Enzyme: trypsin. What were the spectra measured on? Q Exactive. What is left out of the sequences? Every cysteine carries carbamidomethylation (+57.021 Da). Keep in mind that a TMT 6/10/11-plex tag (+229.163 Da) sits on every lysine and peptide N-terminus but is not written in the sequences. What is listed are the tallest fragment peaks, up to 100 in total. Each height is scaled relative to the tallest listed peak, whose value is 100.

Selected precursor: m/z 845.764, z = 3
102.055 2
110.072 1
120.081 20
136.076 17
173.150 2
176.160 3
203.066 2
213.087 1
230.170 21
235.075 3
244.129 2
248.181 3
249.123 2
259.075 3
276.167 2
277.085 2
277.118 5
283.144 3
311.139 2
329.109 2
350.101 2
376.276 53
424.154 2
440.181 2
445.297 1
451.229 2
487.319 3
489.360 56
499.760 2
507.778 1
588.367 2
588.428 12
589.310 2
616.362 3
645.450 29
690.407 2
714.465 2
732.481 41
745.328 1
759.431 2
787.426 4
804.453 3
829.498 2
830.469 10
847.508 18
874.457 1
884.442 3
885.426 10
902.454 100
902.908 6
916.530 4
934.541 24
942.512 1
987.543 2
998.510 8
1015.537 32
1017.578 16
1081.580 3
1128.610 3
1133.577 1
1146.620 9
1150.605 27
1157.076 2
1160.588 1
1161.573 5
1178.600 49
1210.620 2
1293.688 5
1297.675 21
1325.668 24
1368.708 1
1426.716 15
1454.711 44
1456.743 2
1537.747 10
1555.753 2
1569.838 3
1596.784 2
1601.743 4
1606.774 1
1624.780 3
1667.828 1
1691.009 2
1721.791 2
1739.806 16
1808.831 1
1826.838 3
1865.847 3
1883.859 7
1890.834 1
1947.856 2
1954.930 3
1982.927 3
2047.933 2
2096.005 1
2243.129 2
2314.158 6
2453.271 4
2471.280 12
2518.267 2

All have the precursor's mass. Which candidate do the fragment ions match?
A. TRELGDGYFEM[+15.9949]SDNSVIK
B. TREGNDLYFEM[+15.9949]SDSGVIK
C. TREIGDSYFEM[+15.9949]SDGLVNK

Selected: B, TREGNDLYFEM[+15.9949]SDSGVIK. The number of matched b and y ions is 6 for A, 20 for B and 3 for C.

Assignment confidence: 0.99
Annotation:
902.454	b6
489.360	y2
376.276	y1
1178.600	b8
1454.711	b10
732.481	y5
1015.537	b7
645.450	y4
1150.605	a8
1325.668	b9
934.541	y7
1297.675	a9
230.170	tag ion
120.081	imm F
847.508	y6
136.076	imm Y
1739.806	b13-CH4SO
1017.578	y8-CH4SO
1426.716	a10
588.428	y3
1537.747	b11-CH4SO
885.426	b6-NH3
1146.620	y9-CH4SO
998.510	b7-NH3
1883.859	b15-CH4SO
1293.688	y10-CH4SO
1161.573	b8-NH3
277.118	int(FE)
1601.743	b11
916.530	y7-H2O
787.426	b5
283.144	int(YF-CO)
1624.780	b12-CH4SO
487.319	b2
1826.838	b14-CH4SO
259.075	int(EM[+15.9949]-H2O)
1982.927	b16-CH4SO
616.362	b3
884.442	b6-H2O
235.075	int(M[+15.9949]S)
1569.838	y12-CH4SO
1081.580	y8
759.431	a5
249.123	int(FE-CO)
987.543	a7
311.139	int(YF)
588.367	a3
1947.856	b15
1210.620	y9
203.066	int(SD)
1456.743	y11-CH4SO
350.101	int(M[+15.9949]SD)
277.085	int(EM[+15.9949])
244.129	int(SGV)
102.055	imm E
424.154	int(FEM[+15.9949])
714.465	y5-H2O
499.760	b7-NH3^2
829.498	y6-H2O
440.181	int(YFE)
874.457	a6
2096.005	b17-CH4SO
1160.588	b8-H2O
1890.834	b14